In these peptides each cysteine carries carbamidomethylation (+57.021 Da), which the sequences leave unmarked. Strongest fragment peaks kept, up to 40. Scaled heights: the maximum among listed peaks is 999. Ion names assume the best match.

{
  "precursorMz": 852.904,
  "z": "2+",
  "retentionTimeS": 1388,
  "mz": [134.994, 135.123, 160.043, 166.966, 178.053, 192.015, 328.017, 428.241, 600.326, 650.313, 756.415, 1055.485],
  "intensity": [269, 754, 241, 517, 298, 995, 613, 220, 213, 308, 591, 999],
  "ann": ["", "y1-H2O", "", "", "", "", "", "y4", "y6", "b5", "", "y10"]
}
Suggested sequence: K(+6)QEEEPQDDTASTSK(+6)
P(correct): 60%
Measured neutral mass: 1703.793 Da

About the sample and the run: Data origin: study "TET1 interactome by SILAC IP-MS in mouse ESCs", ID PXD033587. The sample analysed here came from Mus musculus. The sample: material: embryonic stem cells; silac mix: Tet1 FLAG IP (light) vs empty vector IP (heavy). Enzyme used for proteolysis: trypsin. The fragmentation method was HCD, and the measurements were made on LTQ Orbitrap Velos.